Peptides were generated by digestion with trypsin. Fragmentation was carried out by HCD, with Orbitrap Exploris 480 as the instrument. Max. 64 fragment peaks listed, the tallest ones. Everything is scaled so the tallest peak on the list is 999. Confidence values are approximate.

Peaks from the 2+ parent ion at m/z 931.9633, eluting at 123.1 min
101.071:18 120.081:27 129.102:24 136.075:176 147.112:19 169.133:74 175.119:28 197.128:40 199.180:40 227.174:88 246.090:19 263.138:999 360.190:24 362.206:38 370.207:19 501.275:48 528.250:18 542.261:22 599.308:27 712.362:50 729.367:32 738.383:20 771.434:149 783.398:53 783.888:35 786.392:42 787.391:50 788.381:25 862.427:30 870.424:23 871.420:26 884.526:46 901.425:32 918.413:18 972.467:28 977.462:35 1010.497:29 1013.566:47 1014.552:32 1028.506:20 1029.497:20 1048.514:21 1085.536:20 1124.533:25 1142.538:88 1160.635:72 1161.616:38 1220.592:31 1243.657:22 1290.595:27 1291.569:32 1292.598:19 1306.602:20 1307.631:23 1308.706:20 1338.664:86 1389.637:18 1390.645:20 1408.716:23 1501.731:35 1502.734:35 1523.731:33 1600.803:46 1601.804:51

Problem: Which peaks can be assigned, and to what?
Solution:
- 101.071: imm(Q)
- 120.081: imm(F)
- 136.075: imm(Y)
- 169.133: int(PV-CO)
- 197.128: int(PV)
- 263.138: y2
- 360.190: int(PVY)
- 362.206: y3
- 370.207: b4
- 542.261: b6
- 712.362: b8
- 783.398: b9
- 870.424: b10
- 1010.497: b12-H2O
- 1028.506: b12
- 1085.536: b13
- 1124.533: b14-H2O
- 1142.538: b14
- 1338.664: b16
- 1501.731: b17
- 1502.734: b17 iso1
- 1600.803: b18
- 1601.804: b18 iso1

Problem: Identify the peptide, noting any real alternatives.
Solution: LGAQGDGIASSAGGPVYVPF
Confidence in the match: almost certain, 99%